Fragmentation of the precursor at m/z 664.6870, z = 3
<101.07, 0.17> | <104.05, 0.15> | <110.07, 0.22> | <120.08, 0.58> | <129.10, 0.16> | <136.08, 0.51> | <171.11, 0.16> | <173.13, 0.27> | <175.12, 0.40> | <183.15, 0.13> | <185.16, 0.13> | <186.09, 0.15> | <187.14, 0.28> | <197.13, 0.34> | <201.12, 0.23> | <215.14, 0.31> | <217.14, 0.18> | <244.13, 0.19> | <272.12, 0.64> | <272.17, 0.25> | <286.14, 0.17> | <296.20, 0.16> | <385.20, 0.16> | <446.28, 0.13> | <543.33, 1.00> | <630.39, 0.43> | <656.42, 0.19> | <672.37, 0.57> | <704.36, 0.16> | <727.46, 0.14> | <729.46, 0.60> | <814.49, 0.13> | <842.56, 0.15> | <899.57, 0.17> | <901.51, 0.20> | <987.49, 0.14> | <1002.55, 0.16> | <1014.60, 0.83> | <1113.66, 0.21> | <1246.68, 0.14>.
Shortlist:
1. DGVIYTPPFTSSALPGITR: almost certain, 99%
PTMs: none
Elemental formula: C91H142N22O28
Theoretical neutral mass: 1991.0364 Da
Mass error: +1.4 ppm
Bond coverage: 12 of 18
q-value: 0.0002
Stretches of unproven order: D1-V3, Y5-T6, P8-F9, G16-T18
Peak labels: 175.12: y1, 446.28: y4, 543.33: y5, 272.17: y5^2+, 656.42: y6, 727.46: y7, 814.49: y8, 901.51: y9, 1002.55: y10, 1246.68: y12, 672.37: y13^2+, 272.12: b3, 385.20: b4, 244.13: a3, 171.11: GI internal, 187.14: IT-CO internal, 197.13: IT-H2O internal, 215.14: IT internal, 120.08: imm. F, 136.08: imm. Y

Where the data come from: Protease used: trypsin. The instrument used was Q Exactive.